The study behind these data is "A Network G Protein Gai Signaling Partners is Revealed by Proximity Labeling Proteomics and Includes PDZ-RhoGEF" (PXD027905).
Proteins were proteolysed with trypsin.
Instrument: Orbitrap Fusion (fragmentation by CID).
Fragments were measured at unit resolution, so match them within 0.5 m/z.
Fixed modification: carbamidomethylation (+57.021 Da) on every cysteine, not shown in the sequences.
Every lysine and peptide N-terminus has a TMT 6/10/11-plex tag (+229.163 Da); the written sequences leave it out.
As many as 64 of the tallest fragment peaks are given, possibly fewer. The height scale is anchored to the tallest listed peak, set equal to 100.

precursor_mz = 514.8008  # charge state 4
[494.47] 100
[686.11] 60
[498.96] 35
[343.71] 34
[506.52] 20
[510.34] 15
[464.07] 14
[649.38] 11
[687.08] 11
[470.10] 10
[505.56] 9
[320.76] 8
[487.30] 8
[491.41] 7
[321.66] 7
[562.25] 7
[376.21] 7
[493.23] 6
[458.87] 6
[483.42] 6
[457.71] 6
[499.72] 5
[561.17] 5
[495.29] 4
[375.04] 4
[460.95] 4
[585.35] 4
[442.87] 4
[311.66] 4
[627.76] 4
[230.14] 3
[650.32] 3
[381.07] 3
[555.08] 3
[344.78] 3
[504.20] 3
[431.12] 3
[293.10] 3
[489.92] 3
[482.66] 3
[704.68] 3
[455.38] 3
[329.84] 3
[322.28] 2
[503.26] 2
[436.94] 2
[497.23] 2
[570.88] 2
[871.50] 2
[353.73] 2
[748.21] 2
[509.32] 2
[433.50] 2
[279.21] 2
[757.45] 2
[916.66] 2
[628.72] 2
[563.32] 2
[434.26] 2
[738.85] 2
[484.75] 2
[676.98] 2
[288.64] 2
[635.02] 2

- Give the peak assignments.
  686.11 is y9^2 | 498.96 is b10^3 | 343.71 is b4^2 | 510.34 is prec-H2O^4 | 464.07 is b9-H2O^3 | 649.38 is y4 | 470.10 is b9^3 | 505.56 is y2 | 487.30 is y2-H2O | 562.25 is y3 | 376.21 is y1 | 458.87 is y7^2 | 585.35 is b3 | 650.32 is y4 13C | 570.88 is b6^2 | 563.32 is y3 13C

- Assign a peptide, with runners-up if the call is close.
  AM(ox)HTPKPAVSGEK
Assignment confidence: 99%
Other candidates: none found